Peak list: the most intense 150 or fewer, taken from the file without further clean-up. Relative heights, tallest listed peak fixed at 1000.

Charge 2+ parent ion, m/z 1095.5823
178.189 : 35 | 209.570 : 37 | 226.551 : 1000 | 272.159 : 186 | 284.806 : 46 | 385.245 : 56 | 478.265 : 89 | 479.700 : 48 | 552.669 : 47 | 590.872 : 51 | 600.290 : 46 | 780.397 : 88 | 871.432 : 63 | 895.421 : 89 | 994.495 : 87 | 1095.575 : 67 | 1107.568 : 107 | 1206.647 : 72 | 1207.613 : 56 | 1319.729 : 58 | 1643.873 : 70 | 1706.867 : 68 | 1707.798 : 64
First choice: TGLLVEEEIVLVDGSGTPYAK
Certainty: 99%
Alternative assignments: none
Elemental formula: C98H160N22O34 | Calculated mass: 2189.1467 Da | Share of listed intensity explained: 38% | Cleavages seen: 10 of 20 | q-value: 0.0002
Assignments: 272.159 is b3+, 385.245 is b4+, 478.265 is y4+, 780.397 is y8+, 871.432 is b8+, 895.421 is y9+, 994.495 is y10+, 1107.568 is y11+, 1206.647 is y12+, 1319.729 is y13+, 1706.867 is y16+

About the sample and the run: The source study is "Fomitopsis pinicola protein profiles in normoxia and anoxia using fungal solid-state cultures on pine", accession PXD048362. The biological source of the sample is Fomitopsis pinicola. The digestion used trypsin. MS used: Orbitrap Exploris 480.